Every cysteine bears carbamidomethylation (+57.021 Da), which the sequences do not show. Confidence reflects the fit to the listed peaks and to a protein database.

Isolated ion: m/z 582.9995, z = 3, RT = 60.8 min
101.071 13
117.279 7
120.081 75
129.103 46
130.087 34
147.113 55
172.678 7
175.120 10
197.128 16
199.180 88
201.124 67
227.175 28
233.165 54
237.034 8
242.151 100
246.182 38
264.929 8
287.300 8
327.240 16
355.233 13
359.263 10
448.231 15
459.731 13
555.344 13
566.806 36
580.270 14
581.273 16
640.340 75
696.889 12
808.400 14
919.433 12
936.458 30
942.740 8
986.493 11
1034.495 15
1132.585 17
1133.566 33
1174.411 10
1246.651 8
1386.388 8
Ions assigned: y_1 = 147.113 | y_2 = 246.182 | y_3 = 359.263 | y_10 = 1132.585 | y_10^2 = 566.806 | y_11^2 = 640.340 | y_12^2 = 696.889 | b_3 = 242.151 | b_4 = 355.233 | y_1-H2O = 129.103 | y_1-NH3 = 130.087 | a_2 = 101.071 | a_4 = 327.240 | internal-LI-CO = 199.180 | internal-LI = 227.175 | immonium F = 120.081
Possible peptides:
- AGLILFGNDDKMLLVK	0.90
Formula: C80H135N19O22S
Calculated mass: 1745.9750 Da
Bond coverage: 7 of 15
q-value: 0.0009
From protein: Cytosolic 10-formyltetrahydrofolate dehydrogenase (ALDH1L1, O75891)
Protein's organism: Homo sapiens

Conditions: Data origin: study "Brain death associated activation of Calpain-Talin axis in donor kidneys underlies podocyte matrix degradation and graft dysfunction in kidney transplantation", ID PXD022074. The origin of the sample is Homo sapiens. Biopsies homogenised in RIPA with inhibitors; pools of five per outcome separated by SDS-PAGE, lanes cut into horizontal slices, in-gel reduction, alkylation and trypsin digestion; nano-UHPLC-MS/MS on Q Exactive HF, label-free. Recorded for this sample: run type: fraction series; material: kidney cortex biopsy, pooled; fraction: gel slice 07. Digestion: trypsin. The experiment used Q Exactive HF as its mass spectrometer.